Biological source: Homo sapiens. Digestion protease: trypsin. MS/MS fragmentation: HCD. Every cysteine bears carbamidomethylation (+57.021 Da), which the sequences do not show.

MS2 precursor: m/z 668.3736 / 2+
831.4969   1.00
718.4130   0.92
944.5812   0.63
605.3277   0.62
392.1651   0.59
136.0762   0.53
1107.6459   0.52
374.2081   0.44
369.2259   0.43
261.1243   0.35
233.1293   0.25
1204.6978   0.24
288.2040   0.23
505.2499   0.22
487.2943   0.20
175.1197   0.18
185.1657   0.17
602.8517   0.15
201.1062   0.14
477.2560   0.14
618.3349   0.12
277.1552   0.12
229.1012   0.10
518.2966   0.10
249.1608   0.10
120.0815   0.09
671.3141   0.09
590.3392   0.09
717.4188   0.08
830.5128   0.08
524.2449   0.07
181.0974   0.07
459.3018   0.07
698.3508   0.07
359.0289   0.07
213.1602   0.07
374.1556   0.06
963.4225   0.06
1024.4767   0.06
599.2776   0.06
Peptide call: MPYLLISTQ[+0.9840]IR (prob. 0.99)
Modified residues: deamidation on Q9
Monoisotopic mass: 1334.7268 Da
Explained intensity: 84%
Backbone bonds with an ion: 9 of 10
Source protein: GTP cyclohydrolase 1 feedback regulatory protein (GCHFR, P30047)
Protein positions: 1-11
Organism: Homo sapiens
Stretches of unproven order: T8-Q9
Fragment assignments:
y7	831.4969
y6	718.4130
y8	944.5812
y5	605.3277
b3	392.1651
immonium Y	136.0762
y9	1107.6459
int(PYL)	374.2081
int(PY)	261.1243
int(PY-CO)	233.1293
y10	1204.6978
y2	288.2040
b4	505.2499
int(PYLL)	487.2943
y1	175.1197
y10 2+	602.8517
a2	201.1062
a4	477.2560
b5	618.3349
int(YL)	277.1552
b2	229.1012
y4	518.2966
int(YL-CO)	249.1608
a5	590.3392
b3-H2O	374.1556